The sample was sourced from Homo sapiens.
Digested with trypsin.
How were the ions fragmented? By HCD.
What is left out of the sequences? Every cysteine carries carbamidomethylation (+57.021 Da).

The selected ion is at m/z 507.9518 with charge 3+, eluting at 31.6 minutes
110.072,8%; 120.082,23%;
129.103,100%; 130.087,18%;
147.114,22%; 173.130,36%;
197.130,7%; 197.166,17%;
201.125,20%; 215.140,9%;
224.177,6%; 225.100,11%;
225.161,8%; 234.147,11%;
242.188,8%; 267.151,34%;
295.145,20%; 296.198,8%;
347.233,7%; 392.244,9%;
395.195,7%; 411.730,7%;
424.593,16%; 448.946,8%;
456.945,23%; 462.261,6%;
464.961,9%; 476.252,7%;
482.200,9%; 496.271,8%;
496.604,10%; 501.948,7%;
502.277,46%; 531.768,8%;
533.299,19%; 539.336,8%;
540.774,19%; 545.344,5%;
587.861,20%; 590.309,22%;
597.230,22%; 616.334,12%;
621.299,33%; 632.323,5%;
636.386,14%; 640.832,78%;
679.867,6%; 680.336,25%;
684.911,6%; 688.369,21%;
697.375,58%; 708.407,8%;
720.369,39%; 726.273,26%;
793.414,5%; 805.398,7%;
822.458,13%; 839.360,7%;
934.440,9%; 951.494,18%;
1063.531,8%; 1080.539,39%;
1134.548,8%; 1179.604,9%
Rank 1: KLTVEENYRLEK (prob. 0.99)
Mods: none | Elemental formula: C67H112N18O22 | Monoisotopic mass: 1520.8199 Da | Intensity explained: 48% | Residues the ladder does not order: R9-E11
Ions assigned: 147.114 y(1), 545.344 y(4), 708.407 y(5), 822.458 y(6), 411.730 y(6)^2, 951.494 y(7), 476.252 y(7)^2, 1080.539 y(8), 540.774 y(8)^2, 1179.604 y(9), 590.309 y(9)^2, 640.832 y(10)^2, 697.375 y(11)^2, 242.188 b(2), 688.369 b(11)^2, 129.103 y(1)-H2O, 130.087 y(1)-NH3, 531.768 y(8)-H2O^2, 632.323 y(10)-NH3^2, 224.177 b(2)-H2O, 225.161 b(2)-NH3, 501.948 p-H2O^3, 502.277 p-NH3^3